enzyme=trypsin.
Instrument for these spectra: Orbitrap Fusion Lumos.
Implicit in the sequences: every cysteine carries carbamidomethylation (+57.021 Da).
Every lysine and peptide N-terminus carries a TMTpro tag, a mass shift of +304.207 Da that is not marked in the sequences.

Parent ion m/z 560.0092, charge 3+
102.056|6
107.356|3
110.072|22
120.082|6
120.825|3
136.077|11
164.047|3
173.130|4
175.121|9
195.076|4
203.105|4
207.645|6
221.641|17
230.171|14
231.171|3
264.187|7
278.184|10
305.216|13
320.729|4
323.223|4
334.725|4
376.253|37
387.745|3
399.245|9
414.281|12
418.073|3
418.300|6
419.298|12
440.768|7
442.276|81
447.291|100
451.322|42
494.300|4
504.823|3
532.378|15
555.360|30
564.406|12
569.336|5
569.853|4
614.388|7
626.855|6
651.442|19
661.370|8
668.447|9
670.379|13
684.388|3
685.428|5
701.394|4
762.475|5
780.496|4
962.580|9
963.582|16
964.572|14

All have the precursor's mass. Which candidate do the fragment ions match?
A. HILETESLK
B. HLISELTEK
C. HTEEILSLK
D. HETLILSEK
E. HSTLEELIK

HILETESLK, listed as A.

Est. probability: 0.99
Fragment matches:
- 102.056: imm. E
- 110.072: imm. H
- 221.641: b1(2+)
- 278.184: b2(2+)
- 305.216: tag ion
- 334.725: b3(2+)
- 399.245: b4(2+)
- 414.281: a1
- 440.768: b5-H2O(2+)
- 442.276: b1
- 451.322: y1
- 555.360: b2
- 564.406: y2
- 651.442: y3
- 668.447: b3
- 762.475: y4-H2O